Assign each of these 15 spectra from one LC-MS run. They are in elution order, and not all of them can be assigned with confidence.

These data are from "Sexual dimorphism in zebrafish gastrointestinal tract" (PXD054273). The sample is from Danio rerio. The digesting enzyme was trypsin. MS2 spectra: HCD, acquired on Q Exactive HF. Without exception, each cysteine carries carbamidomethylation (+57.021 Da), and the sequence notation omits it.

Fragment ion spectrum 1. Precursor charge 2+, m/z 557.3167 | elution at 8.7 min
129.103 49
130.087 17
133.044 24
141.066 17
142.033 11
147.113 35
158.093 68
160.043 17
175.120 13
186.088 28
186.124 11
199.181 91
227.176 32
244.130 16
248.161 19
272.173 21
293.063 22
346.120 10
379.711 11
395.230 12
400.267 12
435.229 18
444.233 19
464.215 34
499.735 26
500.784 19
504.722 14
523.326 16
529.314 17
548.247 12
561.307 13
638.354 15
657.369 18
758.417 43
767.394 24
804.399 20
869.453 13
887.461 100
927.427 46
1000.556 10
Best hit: LIETQEKPR (99%)
Interpreted peaks:
ion	m/z
y_1 +R	175.120
y_2 +P	272.173
y_3 +K	400.267
y_4 +E	529.314
y_5 +Q	657.369
y_6 +T	758.417
y_6(2+)	379.711
y_7 +E	887.461
y_7(2+)	444.233
b_2 +LI	227.176
y_1-NH3	158.093
y_7-H2O	869.453
y_7-H2O(2+)	435.229
a_2	199.181
Probable second peptide in the scan: NACEDKFTK (2+, m/z 556.76): y_1 147.113, b_2 186.088, y_2 248.161, b_3 346.120, y_3 395.230, y_4 523.326, y_5 638.354, y_6 767.394, y_7 927.427

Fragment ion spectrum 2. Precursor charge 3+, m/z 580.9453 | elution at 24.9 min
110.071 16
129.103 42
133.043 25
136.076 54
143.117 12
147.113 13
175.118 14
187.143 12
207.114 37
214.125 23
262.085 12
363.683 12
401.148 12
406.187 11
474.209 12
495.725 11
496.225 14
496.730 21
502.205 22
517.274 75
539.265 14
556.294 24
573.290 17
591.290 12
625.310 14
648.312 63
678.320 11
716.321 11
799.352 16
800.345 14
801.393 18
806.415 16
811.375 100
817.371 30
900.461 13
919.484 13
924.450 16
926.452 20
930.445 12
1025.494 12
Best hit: KCPGICTIYGSGHYK (99%)
Interpreted peaks:
ion	m/z
y_1 +K	147.113
y_5	591.290
y_6 +G	648.312
y_7 +Y	811.375
y_7(2+)	406.187
y_8 +I	924.450
y_9 +T	1025.494
y_12(2+) +GIC	678.320
b_5	556.294
b_6 +C	716.321
b_7 +T	817.371
b_8 +I	930.445
y_1-H2O	129.103
b_5-NH3	539.265
b_7-H2O	799.352
b_7-NH3	800.345
internal-CT	262.085
Imm-H	110.071
Imm-C(cam)	133.043
Imm-Y	136.076

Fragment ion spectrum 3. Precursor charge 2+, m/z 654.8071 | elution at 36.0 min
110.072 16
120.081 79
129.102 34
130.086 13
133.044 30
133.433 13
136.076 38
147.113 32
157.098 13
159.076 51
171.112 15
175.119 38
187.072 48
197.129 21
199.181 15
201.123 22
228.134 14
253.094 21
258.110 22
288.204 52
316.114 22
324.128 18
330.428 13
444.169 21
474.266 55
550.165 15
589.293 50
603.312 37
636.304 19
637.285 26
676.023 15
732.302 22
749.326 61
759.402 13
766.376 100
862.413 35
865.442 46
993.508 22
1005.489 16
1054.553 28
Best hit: DAEQVYEGEIR (99%)
Interpreted peaks:
ion	m/z
y_1 +R	175.119
y_2 +I	288.204
y_4 +GE	474.266
y_5 +E	603.312
y_6 +Y	766.376
y_7 +V	865.442
y_8 +Q	993.508
b_2 +DA	187.072
b_3 +E	316.114
b_4 +Q	444.169
a_2	159.076
internal-QV	228.134
internal-EQ	258.110
Imm-Y	136.076

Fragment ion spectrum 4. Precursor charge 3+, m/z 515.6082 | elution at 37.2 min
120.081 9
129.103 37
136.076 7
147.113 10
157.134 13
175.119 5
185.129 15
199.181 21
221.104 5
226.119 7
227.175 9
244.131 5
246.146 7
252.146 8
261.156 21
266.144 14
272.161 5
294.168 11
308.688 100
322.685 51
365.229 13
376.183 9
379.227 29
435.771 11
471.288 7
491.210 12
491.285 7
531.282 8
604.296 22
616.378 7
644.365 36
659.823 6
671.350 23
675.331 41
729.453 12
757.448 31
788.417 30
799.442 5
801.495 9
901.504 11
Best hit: LLEDFQKPGGVGER (90%)
Interpreted peaks:
ion	m/z
y_1 +R	175.119
y_7	671.350
y_8 +K	799.442
y_12(2+)	659.823
b_2 +LL	227.175
a_2	199.181
Imm-F	120.081

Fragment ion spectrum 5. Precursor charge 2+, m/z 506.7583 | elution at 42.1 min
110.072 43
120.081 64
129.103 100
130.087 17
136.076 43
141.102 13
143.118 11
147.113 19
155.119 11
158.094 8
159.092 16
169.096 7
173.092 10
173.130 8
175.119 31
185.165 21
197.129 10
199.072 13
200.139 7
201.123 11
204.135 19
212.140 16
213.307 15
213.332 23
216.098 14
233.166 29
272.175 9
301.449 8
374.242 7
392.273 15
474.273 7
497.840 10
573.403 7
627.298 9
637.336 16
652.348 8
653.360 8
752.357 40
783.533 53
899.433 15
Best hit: LFDYAVER (99%)
Interpreted peaks:
ion	m/z
y_1 +R	175.119
y_4 +AVE	474.273
y_5 +Y	637.336
y_6 +D	752.357
y_7 +F	899.433
y_1-NH3	158.094
a_2	233.166
Imm-F	120.081
Imm-Y	136.076

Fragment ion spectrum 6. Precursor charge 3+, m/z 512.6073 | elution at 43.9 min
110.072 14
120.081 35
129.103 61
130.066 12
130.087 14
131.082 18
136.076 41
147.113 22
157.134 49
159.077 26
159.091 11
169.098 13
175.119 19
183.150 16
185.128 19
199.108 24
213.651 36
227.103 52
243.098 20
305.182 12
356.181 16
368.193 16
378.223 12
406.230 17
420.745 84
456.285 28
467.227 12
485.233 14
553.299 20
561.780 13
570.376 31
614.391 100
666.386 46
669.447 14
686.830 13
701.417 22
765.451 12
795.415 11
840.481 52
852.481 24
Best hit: ASASPAAQSVLFTASK (99%)
Interpreted peaks:
ion	m/z
y_1 +K	147.113
y_3 +AS	305.182
y_4 +T	406.230
y_5 +F	553.299
y_6 +L	666.386
y_7 +V	765.451
y_8 +S	852.481
b_2 +AS	159.077
b_6	485.233
y_1-H2O	129.103
y_1-NH3	130.087
b_6-H2O	467.227
a_2	131.082
internal-PAAQ	368.193
Imm-F	120.081

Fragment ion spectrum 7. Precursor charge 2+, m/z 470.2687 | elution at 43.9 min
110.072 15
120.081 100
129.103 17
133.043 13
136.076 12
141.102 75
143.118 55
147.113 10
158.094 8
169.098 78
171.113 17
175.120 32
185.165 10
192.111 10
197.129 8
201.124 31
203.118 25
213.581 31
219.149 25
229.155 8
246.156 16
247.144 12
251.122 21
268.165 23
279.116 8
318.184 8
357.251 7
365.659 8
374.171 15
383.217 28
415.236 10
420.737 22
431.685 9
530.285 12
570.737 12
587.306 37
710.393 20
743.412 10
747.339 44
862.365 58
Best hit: VPAWEPLK (90%)
Interpreted peaks:
ion	m/z
y_1 +K	147.113
y_3 +PL	357.251
y_6 +AWE	743.412
y_7(2+) +P	420.737
b_2 +VP	197.129
b_3 +A	268.165
y_1-H2O	129.103

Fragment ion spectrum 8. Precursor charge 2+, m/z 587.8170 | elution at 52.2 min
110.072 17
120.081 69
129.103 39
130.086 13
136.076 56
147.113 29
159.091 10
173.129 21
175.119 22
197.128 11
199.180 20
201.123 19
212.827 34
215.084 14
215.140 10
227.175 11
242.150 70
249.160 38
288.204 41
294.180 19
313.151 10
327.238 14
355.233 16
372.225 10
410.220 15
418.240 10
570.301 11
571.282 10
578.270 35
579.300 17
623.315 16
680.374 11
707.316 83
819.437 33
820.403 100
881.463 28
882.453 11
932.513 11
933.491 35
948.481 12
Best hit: AGLLLECVSGR (99%)
Interpreted peaks:
ion	m/z
y_1 +R	175.119
y_4 +VSG	418.240
y_5 +C	578.270
y_6 +E	707.316
y_7 +L	820.403
y_8 +L	933.491
b_3 +AGL	242.150
b_4 +L	355.233
a_4	327.238
p-NH3(2+)	579.300

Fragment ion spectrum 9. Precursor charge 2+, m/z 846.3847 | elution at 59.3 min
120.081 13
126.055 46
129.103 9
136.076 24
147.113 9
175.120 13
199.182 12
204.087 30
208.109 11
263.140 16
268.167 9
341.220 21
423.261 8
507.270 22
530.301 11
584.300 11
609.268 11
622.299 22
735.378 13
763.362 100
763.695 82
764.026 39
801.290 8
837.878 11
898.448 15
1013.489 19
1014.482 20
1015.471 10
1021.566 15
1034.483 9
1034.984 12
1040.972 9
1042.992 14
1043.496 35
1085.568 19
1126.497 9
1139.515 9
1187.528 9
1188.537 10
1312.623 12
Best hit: QCTGCPGM[+15.9949]ITFYIK (60%)
Interpreted peaks:
ion	m/z
y_1 +K	147.113
y_3 +YI	423.261
y_9	1085.568
y_1-H2O	129.103
y_9-CH4SO	1021.566
p-NH3(2+)	837.878
Imm-F	120.081
Imm-Y	136.076

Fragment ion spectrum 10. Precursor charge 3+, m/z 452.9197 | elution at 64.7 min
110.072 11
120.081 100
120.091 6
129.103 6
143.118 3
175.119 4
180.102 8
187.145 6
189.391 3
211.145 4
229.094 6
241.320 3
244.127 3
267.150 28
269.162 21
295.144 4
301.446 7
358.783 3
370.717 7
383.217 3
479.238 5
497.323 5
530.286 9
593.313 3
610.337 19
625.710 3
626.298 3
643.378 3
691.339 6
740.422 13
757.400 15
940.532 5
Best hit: IM[+15.9949]GVSLPLFHAR (99%)
Interpreted peaks:
ion	m/z
y_1 +R	175.119
y_3 +HA	383.217
y_4 +F	530.286
y_5 +L	643.378
y_6 +P	740.422
y_6(2+)	370.717
y_8 +SL	940.532
internal-LP	211.145
Imm-H	110.072
Imm-F	120.081

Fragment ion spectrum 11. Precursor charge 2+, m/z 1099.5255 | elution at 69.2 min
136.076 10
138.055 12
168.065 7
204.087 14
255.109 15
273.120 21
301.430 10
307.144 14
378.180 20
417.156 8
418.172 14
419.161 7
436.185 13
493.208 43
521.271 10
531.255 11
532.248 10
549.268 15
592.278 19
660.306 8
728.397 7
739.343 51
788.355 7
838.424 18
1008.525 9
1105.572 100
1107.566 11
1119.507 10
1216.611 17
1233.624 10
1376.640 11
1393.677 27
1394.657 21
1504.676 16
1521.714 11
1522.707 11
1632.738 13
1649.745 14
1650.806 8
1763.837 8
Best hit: GNTYLQQCQPGLVFVDACK (99%)
Interpreted peaks:
ion	m/z
y_2 +CK	307.144
y_3 +A	378.180
y_4 +D	493.208
y_5 +V	592.278
y_6 +F	739.343
y_7 +V	838.424
y_9 +GL	1008.525
y_10 +P	1105.572
y_11 +Q	1233.624
y_12 +C	1393.677
y_13 +Q	1521.714
b_3 +GNT	273.120
b_4 +Y	436.185
b_5 +L	549.268
y_11-NH3	1216.611
y_12-NH3	1376.640
y_13-NH3	1504.676
y_14-NH3	1632.738
b_3-H2O	255.109
b_4-H2O	418.172
b_4-NH3	419.161
b_5-H2O	531.255
b_5-NH3	532.248
b_6-NH3	660.306
b_7-NH3	788.355
a_5	521.271
internal-QQC	417.156
Imm-Y	136.076
y_13 isotope	1522.707

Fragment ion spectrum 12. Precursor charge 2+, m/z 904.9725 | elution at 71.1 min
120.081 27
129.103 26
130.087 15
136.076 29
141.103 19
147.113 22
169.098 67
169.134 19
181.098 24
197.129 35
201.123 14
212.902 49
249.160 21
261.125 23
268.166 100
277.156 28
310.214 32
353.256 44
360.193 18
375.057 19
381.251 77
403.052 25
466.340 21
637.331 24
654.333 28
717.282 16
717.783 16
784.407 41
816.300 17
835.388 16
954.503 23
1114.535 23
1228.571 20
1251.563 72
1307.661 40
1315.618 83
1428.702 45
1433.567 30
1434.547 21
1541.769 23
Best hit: APVIISNCGIFNTFQK (99%)
Interpreted peaks:
ion	m/z
y_1 +K	147.113
y_5	637.331
y_6 +F	784.407
y_8 +GI	954.503
y_9 +C	1114.535
y_10 +N	1228.571
y_11 +S	1315.618
y_12 +I	1428.702
y_13 +I	1541.769
b_2 +AP	169.098
b_3 +V	268.166
b_4 +I	381.251
y_1-H2O	129.103
y_1-NH3	130.087
a_2	141.103
a_4	353.256
internal-PV-CO	169.134
internal-PV	197.129
internal-IS	201.123
internal-PVI	310.214
Imm-F	120.081

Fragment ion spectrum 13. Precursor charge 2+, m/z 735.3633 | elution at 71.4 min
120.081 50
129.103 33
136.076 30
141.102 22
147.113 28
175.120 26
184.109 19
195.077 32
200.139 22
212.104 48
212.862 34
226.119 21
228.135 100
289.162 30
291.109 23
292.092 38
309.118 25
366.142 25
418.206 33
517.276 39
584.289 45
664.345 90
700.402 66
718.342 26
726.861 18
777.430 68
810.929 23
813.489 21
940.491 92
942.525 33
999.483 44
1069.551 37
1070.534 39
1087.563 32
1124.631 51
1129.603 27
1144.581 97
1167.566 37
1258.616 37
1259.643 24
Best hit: NPNGFYLFVEGGR (99%)
Interpreted peaks:
ion	m/z
y_1 +R	175.120
y_3 +GG	289.162
y_4 +E	418.206
y_5 +V	517.276
y_6 +F	664.345
y_7 +L	777.430
y_8 +Y	940.491
y_9 +F	1087.563
y_10 +G	1144.581
y_11 +N	1258.616
b_2 +NP	212.104
y_9-H2O	1069.551
y_9-NH3	1070.534
b_2-NH3	195.077
b_3-NH3	309.118
b_4-NH3	366.142
a_2	184.109
Imm-F	120.081
Imm-Y	136.076

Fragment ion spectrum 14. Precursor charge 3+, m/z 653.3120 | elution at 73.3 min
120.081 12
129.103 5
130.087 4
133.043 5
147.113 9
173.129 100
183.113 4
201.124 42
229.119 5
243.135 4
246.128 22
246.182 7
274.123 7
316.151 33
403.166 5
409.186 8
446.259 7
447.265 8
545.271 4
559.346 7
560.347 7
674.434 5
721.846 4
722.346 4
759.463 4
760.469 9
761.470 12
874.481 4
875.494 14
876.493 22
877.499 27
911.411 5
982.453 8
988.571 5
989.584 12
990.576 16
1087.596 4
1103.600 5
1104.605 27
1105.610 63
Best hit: CLELFAELAEDKDNYK (90%)
Interpreted peaks:
ion	m/z
y_1 +K	147.113
y_7	911.411
y_8 +A	982.453
y_12(2+)	721.846
b_2 +CL	274.123
b_3 +E	403.166
y_1-H2O	129.103
y_1-NH3	130.087
a_1	133.043
a_2	246.128
Imm-F	120.081
y_12(2+) isotope	722.346
Probable second peptide in the scan: SLDLDSIIAEVK (2+, m/z 651.86): b_2 201.124, y_2 246.182, b_3 316.151, y_4 446.259, y_5 559.346, y_7 759.463

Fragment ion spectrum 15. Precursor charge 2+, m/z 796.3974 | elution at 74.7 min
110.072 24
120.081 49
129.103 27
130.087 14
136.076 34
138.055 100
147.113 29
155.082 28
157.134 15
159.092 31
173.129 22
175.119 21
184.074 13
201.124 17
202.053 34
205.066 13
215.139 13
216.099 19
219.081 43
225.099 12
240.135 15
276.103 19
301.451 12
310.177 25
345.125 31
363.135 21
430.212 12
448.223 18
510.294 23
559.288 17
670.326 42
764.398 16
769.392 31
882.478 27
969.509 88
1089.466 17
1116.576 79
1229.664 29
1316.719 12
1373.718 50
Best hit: AM[+15.9949]GSLFSLVCSLYK (99%)
Interpreted peaks:
ion	m/z
y_1 +K	147.113
y_2 +Y	310.177
y_4 +SL	510.294
y_5 +C	670.326
y_6 +V	769.392
y_7 +L	882.478
y_8 +S	969.509
y_9 +F	1116.576
y_10 +L	1229.664
y_12 +GS	1373.718
b_2 +AM[+15.9949]	219.081
b_3 +G	276.103
b_4 +S	363.135
y_1-H2O	129.103
y_1-NH3	130.087
b_2-CH4SO	155.082
b_4-H2O	345.125
b_6-CH4SO	559.288
p-CH4SO(2+)	764.398
internal-SL-CO	173.129
internal-SL	201.124
internal-M[+15.9949]G	205.066
Imm-F	120.081
Imm-Y	136.076